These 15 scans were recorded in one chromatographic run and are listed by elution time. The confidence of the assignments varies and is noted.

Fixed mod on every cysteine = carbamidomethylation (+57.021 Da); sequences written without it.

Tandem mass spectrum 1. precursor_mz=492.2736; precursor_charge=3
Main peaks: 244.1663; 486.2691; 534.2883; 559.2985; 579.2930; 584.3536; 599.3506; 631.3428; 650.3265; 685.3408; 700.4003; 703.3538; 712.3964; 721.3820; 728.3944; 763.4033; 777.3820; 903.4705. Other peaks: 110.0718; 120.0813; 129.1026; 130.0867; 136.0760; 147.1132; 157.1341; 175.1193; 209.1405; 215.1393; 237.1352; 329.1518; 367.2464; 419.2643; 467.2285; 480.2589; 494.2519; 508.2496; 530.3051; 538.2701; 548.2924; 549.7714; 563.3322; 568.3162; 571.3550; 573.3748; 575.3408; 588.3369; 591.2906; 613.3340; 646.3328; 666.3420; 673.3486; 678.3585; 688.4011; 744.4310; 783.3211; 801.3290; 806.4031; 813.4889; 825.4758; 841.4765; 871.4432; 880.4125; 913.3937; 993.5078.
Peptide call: HVN(+0.98)GVAAIHSELVK
Estimated probability: 95%
Precursor mass error: +3.4 ppm
Bond coverage: 8 of 13
Organism: Toxoplasma gondii
Order not fixed by the main ion series: H1-V2, N3-V5, E11-V13
Annotated peaks: {"650.3265": "b7", "763.4033": "b8", "579.2930": "b6", "712.3964": "y6", "486.2691": "prec-H2O 3+", "129.1026": "y1-H2O", "825.4758": "y7", "508.2496": "b5", "549.7714": "b11-H2O 2+", "110.0718": "imm H", "209.1405": "a2", "575.3408": "y5", "237.1352": "b2", "147.1132": "y1", "480.2589": "a5", "130.0867": "y1-NH3", "494.2519": "b10 2+"}

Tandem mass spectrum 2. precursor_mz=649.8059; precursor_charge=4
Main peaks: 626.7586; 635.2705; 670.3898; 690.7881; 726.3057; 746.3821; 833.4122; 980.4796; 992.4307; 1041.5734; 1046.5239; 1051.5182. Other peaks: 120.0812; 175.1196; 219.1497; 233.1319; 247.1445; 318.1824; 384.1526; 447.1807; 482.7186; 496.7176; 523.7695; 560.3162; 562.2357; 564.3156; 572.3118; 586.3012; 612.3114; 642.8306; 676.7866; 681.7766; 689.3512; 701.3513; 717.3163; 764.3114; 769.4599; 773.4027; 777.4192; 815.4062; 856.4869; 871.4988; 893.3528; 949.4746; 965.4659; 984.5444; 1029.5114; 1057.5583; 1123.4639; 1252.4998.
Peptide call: (+43.01)-SVEMHHEVMEQAVPGDNVGFNVK
Estimated probability: 75%
Annotated peaks: {"1046.5239": "y10", "690.7881": "b11 2+", "626.7586": "b10 2+", "726.3057": "b12 2+", "992.4307": "b8", "949.4746": "y9", "564.3156": "y5", "562.2357": "b9 2+", "893.3528": "b7", "523.7695": "y10 2+", "1252.4998": "b10", "496.7176": "b8 2+", "1029.5114": "y10-NH3", "681.7766": "b11-H2O 2+", "1123.4639": "b9", "764.3114": "b6", "120.0812": "imm F", "447.1807": "b7 2+", "777.4192": "y7", "384.1526": "int. PGDN"}

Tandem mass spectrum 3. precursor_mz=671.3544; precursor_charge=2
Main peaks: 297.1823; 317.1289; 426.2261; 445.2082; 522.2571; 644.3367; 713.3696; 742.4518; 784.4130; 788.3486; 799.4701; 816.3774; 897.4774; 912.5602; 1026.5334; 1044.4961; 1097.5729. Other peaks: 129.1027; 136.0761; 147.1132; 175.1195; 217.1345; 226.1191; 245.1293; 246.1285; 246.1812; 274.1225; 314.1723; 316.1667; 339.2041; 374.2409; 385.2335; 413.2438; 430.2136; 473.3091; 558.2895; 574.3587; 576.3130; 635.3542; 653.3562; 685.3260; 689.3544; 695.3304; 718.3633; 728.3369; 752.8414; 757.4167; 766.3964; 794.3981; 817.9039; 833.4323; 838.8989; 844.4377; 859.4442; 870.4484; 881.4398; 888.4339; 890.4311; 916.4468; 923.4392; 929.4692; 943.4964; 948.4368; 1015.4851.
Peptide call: (+26.02)-FAAEIAHNISSR
Estimated probability: 80%
Annotated peaks: {"1097.5729": "y10", "784.4130": "y7", "713.3696": "y6", "1026.5334": "y9", "445.2082": "b4", "576.3130": "y5", "316.1667": "b3", "217.1345": "a2", "175.1195": "y1", "245.1293": "b2", "314.1723": "int. AEI", "766.3964": "b7", "558.2895": "b5"}

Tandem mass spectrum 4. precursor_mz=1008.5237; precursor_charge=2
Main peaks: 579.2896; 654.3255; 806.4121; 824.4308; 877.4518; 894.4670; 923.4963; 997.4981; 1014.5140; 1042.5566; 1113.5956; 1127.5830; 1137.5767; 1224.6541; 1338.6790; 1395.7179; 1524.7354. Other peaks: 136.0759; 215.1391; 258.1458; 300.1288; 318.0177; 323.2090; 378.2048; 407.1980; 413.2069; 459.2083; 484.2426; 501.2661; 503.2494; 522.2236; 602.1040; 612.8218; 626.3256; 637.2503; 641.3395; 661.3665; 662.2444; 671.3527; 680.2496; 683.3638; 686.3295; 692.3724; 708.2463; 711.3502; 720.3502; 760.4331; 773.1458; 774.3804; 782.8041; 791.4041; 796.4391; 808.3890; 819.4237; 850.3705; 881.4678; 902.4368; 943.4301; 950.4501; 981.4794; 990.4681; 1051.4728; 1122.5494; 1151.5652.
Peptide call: TLYLEGNPIHANLGPSYR at M+1
Estimated probability: 99%
Bond coverage: 12 of 17
Order not fixed by the main ion series: T1-L2, G14-R18
Annotated peaks: {"1224.6541": "y11", "1014.5140": "y9", "1395.7179": "y13", "877.4518": "y8", "1524.7354": "y14", "1338.6790": "y12", "1127.5830": "y10", "806.4121": "y7", "579.2896": "y5", "997.4981": "y9-NH3", "819.4237": "y15 2+", "378.2048": "b3", "612.8218": "y11 2+", "692.3724": "y6", "791.4041": "b7", "407.1980": "y3-H2O", "215.1391": "b2", "774.3804": "b7-NH3", "136.0759": "imm Y"}

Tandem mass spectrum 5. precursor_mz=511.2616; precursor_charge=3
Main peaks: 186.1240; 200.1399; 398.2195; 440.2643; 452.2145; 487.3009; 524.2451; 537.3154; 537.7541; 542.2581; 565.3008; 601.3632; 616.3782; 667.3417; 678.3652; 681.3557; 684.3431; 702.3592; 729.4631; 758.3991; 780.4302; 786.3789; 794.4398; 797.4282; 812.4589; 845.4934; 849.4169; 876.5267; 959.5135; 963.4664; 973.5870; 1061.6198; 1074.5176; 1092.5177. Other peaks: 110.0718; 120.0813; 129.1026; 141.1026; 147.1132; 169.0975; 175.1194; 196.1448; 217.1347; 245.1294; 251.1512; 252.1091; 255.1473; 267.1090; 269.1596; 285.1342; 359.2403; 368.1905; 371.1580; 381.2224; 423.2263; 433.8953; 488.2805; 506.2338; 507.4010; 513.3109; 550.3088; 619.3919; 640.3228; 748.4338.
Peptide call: NVNIQNFHISW(+31.99)K
Estimated probability: 85%
Precursor mass error: +3.3 ppm
Bond coverage: 6 of 11
Organism: Homo sapiens
Order not fixed by the main ion series: N1-Q5, S10-W11
Annotated peaks: {"963.4664": "y7", "849.4169": "y6", "702.3592": "y5", "565.3008": "y4", "186.1240": "a2", "684.3431": "y5-H2O", "452.2145": "y3", "537.7541": "y8-NH3 2+", "120.0813": "imm F", "129.1026": "y1-H2O", "110.0718": "imm H", "147.1132": "y1"}

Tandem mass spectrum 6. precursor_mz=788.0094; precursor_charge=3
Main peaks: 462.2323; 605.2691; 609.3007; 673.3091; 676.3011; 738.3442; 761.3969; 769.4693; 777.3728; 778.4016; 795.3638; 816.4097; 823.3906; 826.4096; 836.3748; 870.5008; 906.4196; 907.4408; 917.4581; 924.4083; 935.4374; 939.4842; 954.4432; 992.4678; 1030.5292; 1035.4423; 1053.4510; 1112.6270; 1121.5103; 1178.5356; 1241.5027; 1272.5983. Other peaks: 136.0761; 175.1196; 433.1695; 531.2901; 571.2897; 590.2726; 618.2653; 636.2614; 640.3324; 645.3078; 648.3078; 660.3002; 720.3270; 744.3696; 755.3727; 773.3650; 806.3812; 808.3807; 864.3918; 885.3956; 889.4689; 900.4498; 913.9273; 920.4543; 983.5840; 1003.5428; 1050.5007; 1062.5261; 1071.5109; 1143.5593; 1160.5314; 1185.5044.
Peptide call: AFVHW(+31.99)YVGEGMEEGEFSEAR
Estimated probability: 85%
Precursor mass error: +2.4 ppm
Bond coverage: 13 of 19
Order not fixed by the main ion series: A1-W5, S17-A19
Annotated peaks: {"795.3638": "y7", "924.4083": "y8", "1053.4510": "y9", "935.4374": "b7", "1178.5356": "b10", "836.3748": "b6", "609.3007": "y5", "673.3091": "b5", "1035.4423": "y9-H2O", "1121.5103": "b9", "738.3442": "y6", "992.4678": "b8", "462.2323": "y4", "1241.5027": "y11", "808.3807": "a6", "720.3270": "y6-H2O", "618.2653": "int. VHW(+31.99)Y", "175.1196": "y1", "136.0761": "imm Y"}

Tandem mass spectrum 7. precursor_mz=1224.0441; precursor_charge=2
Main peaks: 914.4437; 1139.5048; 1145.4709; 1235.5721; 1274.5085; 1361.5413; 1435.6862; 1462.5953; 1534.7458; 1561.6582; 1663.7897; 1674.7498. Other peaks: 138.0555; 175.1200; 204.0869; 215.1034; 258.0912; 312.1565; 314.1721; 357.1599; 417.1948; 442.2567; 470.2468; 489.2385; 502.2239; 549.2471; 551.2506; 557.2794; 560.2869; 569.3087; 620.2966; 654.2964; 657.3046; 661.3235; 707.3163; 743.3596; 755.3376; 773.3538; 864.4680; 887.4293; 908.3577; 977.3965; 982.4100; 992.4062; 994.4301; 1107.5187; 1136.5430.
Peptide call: ITDSPCVLVTSEYGW(+31.99)SANMER
Estimated probability: 90%
Precursor mass error: -1.8 ppm
Bond coverage: 11 of 20
Organism: Toxoplasma gondii
Order not fixed by the main ion series: I1-S4, P5-V7, G14-W15, S16-A17, N18-E20
Annotated peaks: {"1462.5953": "y12", "1674.7498": "y14", "1561.6582": "y13", "1361.5413": "y11", "1145.4709": "y9", "1274.5085": "y10", "982.4100": "y8", "908.3577": "y7-NH3", "357.1599": "int. PCV", "773.3538": "b7", "549.2471": "y4", "755.3376": "b7-H2O", "707.3163": "y6", "470.2468": "int. PCVL", "258.0912": "int. PC", "175.1200": "y1", "312.1565": "b3-H2O", "417.1948": "b4"}

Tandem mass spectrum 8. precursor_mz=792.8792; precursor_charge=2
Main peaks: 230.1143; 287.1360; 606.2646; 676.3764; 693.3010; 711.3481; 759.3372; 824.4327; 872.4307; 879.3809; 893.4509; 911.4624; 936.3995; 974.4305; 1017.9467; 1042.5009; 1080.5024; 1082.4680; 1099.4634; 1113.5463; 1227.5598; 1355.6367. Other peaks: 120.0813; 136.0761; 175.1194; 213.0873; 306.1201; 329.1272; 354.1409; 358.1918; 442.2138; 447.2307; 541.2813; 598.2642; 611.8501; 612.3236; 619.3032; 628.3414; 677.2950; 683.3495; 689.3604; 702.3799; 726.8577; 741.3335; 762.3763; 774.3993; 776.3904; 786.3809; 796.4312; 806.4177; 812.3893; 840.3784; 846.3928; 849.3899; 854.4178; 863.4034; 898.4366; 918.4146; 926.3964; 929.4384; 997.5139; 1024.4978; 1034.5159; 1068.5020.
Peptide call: HSEPFLLSMANAGPN
Estimated probability: 99%
Precursor mass error: +2.3 ppm
Bond coverage: 10 of 14
Organism: Toxoplasma gondii
Order not fixed by the main ion series: H1-E3, P4-F5, N11-A12
Annotated peaks: {"893.4509": "b8-H2O", "1355.6367": "b13", "824.4327": "b7", "230.1143": "y2", "711.3481": "b6", "1113.5463": "b10", "1042.5009": "b9", "911.4624": "b8", "287.1360": "y3", "598.2642": "b5", "683.3495": "a6", "806.4177": "b7-H2O", "1024.4978": "b9-H2O", "354.1409": "b3", "726.8577": "b14 2+", "447.2307": "b8-H2O 2+", "120.0813": "imm F", "213.0873": "y2-NH3"}

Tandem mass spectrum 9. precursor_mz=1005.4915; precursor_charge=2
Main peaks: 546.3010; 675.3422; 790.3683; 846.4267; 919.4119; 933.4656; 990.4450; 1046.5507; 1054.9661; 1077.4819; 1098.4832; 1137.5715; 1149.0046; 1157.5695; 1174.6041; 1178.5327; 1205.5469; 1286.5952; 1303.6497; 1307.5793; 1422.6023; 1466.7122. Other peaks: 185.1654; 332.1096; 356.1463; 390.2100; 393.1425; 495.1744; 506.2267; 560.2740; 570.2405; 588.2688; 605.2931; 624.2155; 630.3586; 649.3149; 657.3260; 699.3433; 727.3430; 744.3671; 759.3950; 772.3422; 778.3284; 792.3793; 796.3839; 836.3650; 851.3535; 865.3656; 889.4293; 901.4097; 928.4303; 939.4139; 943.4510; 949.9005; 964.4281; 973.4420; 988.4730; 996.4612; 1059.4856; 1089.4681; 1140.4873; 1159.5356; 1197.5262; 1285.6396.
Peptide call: LVSDEYEQISSEALEAAR
Estimated probability: 90%
Precursor mass error: +4.7 ppm
Bond coverage: 8 of 17
Organism: Toxoplasma gondii
Order not fixed by the main ion series: L1-E5, A13-R18
Annotated peaks: {"933.4656": "y9", "1303.6497": "y12", "1046.5507": "y10", "1174.6041": "y11", "1466.7122": "y13", "846.4267": "y8", "1157.5695": "y11-NH3", "630.3586": "y6", "1285.6396": "y12-H2O", "964.4281": "b8", "1059.4856": "b9-H2O", "759.3950": "y7", "836.3650": "b7", "185.1654": "a2", "495.1744": "int. SDEY", "332.1096": "int. SDE"}

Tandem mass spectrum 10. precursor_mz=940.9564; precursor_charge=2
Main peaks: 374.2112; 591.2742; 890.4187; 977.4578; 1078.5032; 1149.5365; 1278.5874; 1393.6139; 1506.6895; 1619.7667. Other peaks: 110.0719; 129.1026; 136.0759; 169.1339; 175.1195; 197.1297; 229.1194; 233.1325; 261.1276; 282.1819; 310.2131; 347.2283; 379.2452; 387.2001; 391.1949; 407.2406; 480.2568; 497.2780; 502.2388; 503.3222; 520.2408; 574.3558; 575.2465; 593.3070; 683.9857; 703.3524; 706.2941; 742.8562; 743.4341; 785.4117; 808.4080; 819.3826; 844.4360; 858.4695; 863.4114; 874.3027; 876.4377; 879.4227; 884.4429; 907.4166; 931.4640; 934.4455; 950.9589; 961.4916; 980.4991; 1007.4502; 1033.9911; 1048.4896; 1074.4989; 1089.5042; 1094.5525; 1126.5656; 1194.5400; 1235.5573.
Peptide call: M(+15.99)LILDEATSALDAESER at M+1
Estimated probability: 99%
Bond coverage: 14 of 16
Organism: Toxoplasma gondii
Order not fixed by the main ion series: M1-L2, S15-E16
Annotated peaks: {"1506.6895": "y14", "1393.6139": "y13", "1149.5365": "y11", "1078.5032": "y10", "1278.5874": "y12", "977.4578": "y9", "1619.7667": "y15", "591.2742": "y5", "374.2112": "b3", "890.4187": "y8", "261.1276": "b2", "706.2941": "y6", "819.3826": "y7", "233.1325": "a2", "931.4640": "prec-H2O 2+", "310.2131": "b3-CH4SO", "175.1195": "y1", "391.1949": "y3", "520.2408": "y4", "197.1297": "b2-CH4SO", "229.1194": "int. LD"}

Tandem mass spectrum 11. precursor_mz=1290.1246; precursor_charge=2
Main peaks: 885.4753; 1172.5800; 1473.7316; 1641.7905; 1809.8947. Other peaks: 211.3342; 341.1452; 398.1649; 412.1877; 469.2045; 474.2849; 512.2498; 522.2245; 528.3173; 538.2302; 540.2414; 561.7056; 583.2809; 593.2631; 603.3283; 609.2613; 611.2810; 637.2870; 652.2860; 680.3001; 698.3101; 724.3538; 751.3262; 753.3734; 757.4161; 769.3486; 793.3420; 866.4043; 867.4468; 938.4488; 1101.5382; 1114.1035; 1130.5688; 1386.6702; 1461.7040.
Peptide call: APAGDGAASAPAPASVDATDQPWWLR at M+1
Estimated probability: 99%
Bond coverage: 15 of 25
Order not fixed by the main ion series: A1-D5, P13-A14, V16-D17, T19-D20, P22-W23, W24-R26
Annotated peaks: {"1809.8947": "y16", "1641.7905": "y14", "885.4753": "y6", "1172.5800": "y9", "1473.7316": "y12", "1386.6702": "y11", "757.4161": "y5", "680.3001": "b9-H2O", "866.4043": "b11", "769.3486": "b10", "698.3101": "b9", "751.3262": "b10-H2O", "469.2045": "b6", "1101.5382": "y8", "341.1452": "int. DQP", "540.2414": "b7", "512.2498": "a7", "522.2245": "b7-H2O", "583.2809": "a8", "611.2810": "b8", "398.1649": "int. PAGDG", "593.2631": "b8-H2O", "412.1877": "b5", "474.2849": "y3"}

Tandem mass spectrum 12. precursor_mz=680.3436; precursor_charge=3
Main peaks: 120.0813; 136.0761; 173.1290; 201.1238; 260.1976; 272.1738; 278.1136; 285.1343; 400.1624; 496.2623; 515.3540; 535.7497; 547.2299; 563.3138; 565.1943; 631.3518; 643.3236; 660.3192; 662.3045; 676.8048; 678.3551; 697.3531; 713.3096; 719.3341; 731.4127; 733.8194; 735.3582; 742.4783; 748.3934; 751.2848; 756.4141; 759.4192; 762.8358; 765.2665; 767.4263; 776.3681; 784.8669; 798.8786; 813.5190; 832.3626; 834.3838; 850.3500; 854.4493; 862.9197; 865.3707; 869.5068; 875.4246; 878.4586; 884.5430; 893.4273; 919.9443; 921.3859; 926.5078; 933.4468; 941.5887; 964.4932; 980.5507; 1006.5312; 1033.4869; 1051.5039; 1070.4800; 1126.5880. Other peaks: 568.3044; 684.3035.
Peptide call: SINPDEAVAYGAAVQAAILK with a calcium ion in place of two protons (+37.947 Da); the site is not settled
Estimated probability: 90%
Organism: Toxoplasma gondii
Annotated peaks: {"862.9197": "y17 2+", "941.5887": "y10", "919.9443": "y18 2+", "173.1290": "a2", "813.5190": "y8", "565.1943": "b5", "884.5430": "y9", "742.4783": "y7", "136.0761": "imm Y", "765.2665": "b7", "201.1238": "b2", "515.3540": "y5", "260.1976": "y2"}

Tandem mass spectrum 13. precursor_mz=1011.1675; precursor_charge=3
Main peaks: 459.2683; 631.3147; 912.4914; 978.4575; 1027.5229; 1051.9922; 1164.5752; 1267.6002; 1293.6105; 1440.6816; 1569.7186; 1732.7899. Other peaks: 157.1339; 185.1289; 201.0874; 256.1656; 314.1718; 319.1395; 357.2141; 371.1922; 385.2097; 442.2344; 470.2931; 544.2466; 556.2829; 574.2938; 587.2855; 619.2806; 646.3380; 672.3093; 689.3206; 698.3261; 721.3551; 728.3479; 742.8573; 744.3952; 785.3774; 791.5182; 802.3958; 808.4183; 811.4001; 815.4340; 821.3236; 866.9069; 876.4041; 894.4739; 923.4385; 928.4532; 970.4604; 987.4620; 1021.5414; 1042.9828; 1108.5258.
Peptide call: ALAELGFNLEQLYEFEHDPALGN(+0.98)GGLGR
Estimated probability: 99%
Precursor mass error: +2.8 ppm
Bond coverage: 20 of 27
Organism: Toxoplasma gondii
Order not fixed by the main ion series: A1-L2, G6-N8, G24-R28
Annotated peaks: {"912.4914": "y10", "1164.5752": "y12", "459.2683": "y5", "1732.7899": "y16", "1267.6002": "y23 2+", "1027.5229": "y11", "1569.7186": "y15", "1440.6816": "y14", "1051.9922": "y19 2+", "1293.6105": "y13", "631.3147": "y7", "978.4575": "y18-H2O 2+", "923.4385": "y17 2+", "1042.9828": "y19-H2O 2+", "744.3952": "y8", "1108.5258": "y20 2+", "385.2097": "b4", "987.4620": "y18 2+", "574.2938": "y6", "866.9069": "y16 2+", "785.3774": "y15 2+", "256.1656": "b3", "185.1289": "b2", "815.4340": "y9", "314.1718": "int. LAE", "201.0874": "int. AE", "357.2141": "a4", "157.1339": "a2", "319.1395": "int. GFN", "371.1922": "int. LEQ", "442.2344": "y5-NH3"}

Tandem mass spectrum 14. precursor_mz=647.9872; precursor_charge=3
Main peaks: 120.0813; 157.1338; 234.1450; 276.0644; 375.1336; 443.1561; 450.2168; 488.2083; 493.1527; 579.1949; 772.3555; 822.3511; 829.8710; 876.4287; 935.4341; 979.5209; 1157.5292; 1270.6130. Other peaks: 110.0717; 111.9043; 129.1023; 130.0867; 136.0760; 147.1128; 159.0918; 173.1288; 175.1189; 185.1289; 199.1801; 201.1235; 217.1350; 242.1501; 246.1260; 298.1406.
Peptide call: no peptide assigned

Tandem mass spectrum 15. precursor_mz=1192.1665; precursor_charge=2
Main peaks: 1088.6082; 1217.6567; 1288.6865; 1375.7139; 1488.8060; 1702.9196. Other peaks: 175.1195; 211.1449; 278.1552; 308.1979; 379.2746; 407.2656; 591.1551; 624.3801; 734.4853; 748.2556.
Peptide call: LCPPLVTLLSAEPEIQYVALR at M+1
Estimated probability: 90%
Bond coverage: 7 of 20
Organism: Toxoplasma gondii
Order not fixed by the main ion series: L1-V6, T7-L8, P13-L20
Annotated peaks: {"1375.7139": "y12", "1702.9196": "y15", "1488.8060": "y13", "1088.6082": "y9", "1288.6865": "y11", "1217.6567": "y10", "407.2656": "int. PPLV", "308.1979": "int. PPL", "211.1449": "int. PL", "175.1195": "y1"}

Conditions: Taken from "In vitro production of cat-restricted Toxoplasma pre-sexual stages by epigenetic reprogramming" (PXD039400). The study covers Homo sapiens and Toxoplasma gondii RH. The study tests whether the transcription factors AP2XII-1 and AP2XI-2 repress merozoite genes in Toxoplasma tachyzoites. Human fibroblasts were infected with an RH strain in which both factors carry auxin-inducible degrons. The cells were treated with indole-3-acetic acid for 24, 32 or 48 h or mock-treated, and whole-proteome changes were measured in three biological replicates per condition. Sample conditions: strain: RH AP2XII-1 mAID / AP2XI-2 mAID; material: infected human foreskin fibroblast cells; genotype: AP2XII-1 and AP2XI-2 conditional double knockdown (auxin-inducible degron); treatment: indole-3-acetic acid (AP2 depletion); time: 48 h; medium: DMEM with 10% fetal bovine serum. Protein cleavage by trypsin. Measurements were performed with Q Exactive HF as the instrument.